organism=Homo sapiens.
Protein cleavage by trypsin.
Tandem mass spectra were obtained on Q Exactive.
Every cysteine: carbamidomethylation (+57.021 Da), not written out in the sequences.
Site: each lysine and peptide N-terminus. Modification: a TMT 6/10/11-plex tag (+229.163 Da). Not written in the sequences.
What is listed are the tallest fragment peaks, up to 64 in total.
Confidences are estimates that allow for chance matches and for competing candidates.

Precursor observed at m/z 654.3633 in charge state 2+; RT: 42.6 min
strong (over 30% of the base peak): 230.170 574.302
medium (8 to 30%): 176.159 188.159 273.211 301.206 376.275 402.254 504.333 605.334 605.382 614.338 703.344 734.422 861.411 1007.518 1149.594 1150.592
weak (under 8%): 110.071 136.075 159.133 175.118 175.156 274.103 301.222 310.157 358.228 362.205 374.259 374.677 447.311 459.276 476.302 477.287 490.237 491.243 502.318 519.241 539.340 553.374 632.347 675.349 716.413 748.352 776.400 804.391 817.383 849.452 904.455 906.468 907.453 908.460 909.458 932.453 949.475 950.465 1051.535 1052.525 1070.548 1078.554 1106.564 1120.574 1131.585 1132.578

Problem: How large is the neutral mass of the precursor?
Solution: 1306.712 Da, where the mass equals 2 times (m/z − 1.00728).

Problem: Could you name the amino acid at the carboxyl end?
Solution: Lysine (K)

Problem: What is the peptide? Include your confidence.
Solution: ATGDETGAK, probability 99%

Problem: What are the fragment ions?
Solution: tag ion 230.170; b4 574.302; b1 301.206; a1 273.211; y1 376.275; y5 734.422; y4 605.382; b5 703.344; y3 504.333; b2 402.254; b7 861.411; y8 1007.518; y7 906.468; y2 447.311; a2 374.259; b8 932.453; b6 804.391; a5 675.349; a6 776.400; y5-H2O 716.413; b3 459.276; a8 904.455; TGD internal 274.103; y6 849.452

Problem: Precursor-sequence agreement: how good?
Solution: With a calculated m/z of 654.3640, the error comes to -1.1 ppm.

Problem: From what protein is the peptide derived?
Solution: Small ribosomal subunit protein eS1 (RPS3A, P61247), residues 241 to 249.

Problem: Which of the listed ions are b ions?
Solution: b1, b2, b3, b4, b5, b6, b7 and b8.